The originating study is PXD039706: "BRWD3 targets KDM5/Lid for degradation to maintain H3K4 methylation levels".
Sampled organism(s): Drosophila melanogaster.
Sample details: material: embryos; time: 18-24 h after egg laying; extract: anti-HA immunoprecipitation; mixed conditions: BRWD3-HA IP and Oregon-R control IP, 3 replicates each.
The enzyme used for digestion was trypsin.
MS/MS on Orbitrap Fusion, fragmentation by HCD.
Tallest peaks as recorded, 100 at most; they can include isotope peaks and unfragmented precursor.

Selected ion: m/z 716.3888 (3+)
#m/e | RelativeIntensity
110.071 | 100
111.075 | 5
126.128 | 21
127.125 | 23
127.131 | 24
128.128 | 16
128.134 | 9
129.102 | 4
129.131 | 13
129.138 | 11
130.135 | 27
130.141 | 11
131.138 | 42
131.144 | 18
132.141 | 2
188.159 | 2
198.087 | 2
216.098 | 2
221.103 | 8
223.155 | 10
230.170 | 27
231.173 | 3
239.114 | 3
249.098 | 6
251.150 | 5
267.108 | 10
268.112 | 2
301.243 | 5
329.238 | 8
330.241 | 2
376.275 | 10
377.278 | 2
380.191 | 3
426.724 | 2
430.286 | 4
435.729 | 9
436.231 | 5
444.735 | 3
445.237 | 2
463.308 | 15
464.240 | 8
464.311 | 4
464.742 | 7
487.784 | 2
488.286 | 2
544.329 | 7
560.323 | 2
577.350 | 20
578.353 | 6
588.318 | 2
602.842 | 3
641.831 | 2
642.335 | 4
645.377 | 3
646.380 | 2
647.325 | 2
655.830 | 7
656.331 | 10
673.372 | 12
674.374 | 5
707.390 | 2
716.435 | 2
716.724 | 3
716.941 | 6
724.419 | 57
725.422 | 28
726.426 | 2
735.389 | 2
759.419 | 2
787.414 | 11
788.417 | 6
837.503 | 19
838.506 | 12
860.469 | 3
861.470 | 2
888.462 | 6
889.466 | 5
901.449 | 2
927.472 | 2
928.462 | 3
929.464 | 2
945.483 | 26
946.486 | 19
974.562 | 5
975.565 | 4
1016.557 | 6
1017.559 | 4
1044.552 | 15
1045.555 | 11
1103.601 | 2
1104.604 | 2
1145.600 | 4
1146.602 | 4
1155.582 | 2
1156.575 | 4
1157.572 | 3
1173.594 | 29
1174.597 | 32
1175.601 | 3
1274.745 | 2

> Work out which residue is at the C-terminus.
Lysine, i.e. K.

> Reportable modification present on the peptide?
Yes - a TMT 6/10/11-plex tag on the N-terminus and a TMT 6/10/11-plex tag on K15.

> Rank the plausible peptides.
(tmt)-VTNENTGVEHIFNSK(tmt)
Reliability: near certain, 99%
Other candidates: none

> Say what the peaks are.
376.275 = y(1) | 463.308 = y(2) | 577.350 = y(3) | 724.419 = y(4) | 837.503 = y(5) | 974.562 = y(6) | 487.784 = y(6) 2+ | 1103.601 = y(7) | 329.238 = b(1) | 430.286 = b(2) | 544.329 = b(3) | 673.372 = b(4) | 787.414 = b(5) | 888.462 = b(6) | 945.483 = b(7) | 1044.552 = b(8) | 1173.594 = b(9) | 655.830 = b(10) 2+ | 223.155 = y(2)-H2O 2+ | 560.323 = y(3)-NH3 | 707.390 = y(4)-NH3 | 901.449 = y(14)-NH3 2+ | 927.472 = b(7)-H2O | 928.462 = b(7)-NH3 | 1155.582 = b(9)-H2O | 1156.575 = b(9)-NH3 | 301.243 = a(1) | 645.377 = a(4) | 759.419 = a(5) | 860.469 = a(6) | 1016.557 = a(8) | 1145.600 = a(9) | 198.087 = internal TN-H2O | 216.098 = internal TN | 239.114 = internal EH-CO | 249.098 = internal EH-H2O | 251.150 = internal HI | 267.108 = internal EH | 380.191 = internal EHI | 110.071 = immonium H | 230.170 = tag ion | 126.128 = reporter ion | 127.125 = reporter ion | 127.131 = reporter ion | 128.128 = reporter ion | 128.134 = reporter ion | 129.131 = reporter ion | 129.138 = reporter ion | 130.135 = reporter ion | 130.141 = reporter ion | 131.138 = reporter ion | 131.144 = reporter ion | 111.075 = immonium H iso1 | 132.141 = reporter ion iso1 | 231.173 = tag ion iso1 | 268.112 = internal EH iso1 | 330.241 = b(1) iso1 | 377.278 = y(1) iso1 | 464.311 = y(2) iso1 | 488.286 = y(6) 2+ iso1 | 578.353 = y(3) iso1 | 646.380 = a(4) iso1 | 656.331 = b(10) 2+ iso1 | 674.374 = b(4) iso1 | 725.422 = y(4) iso1 | 726.426 = y(4) iso2 | 788.417 = b(5) iso1 | 838.506 = y(5) iso1 | 861.470 = a(6) iso1 | 889.466 = b(6) iso1 | 929.464 = b(7)-NH3 iso1 | 946.486 = b(7) iso1 | 975.565 = y(6) iso1 | 1017.559 = a(8) iso1 | 1045.555 = b(8) iso1 | 1104.604 = y(7) iso1 | 1146.602 = a(9) iso1 | 1157.572 = b(9)-NH3 iso1 | 1174.597 = b(9) iso1 | 1175.601 = b(9) iso2

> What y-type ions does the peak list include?
y1, y2, y3, y4, y5, y6 and y7.

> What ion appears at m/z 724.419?
The peak at m/z 724.419 is the ion y(4), which here means the last 4 residues (FNSK), charge 1+.

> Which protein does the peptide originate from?
GEO12024p1 (Dmel\CG15019, Q9VZC8), residues 88 to 102.

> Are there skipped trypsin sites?
No, none.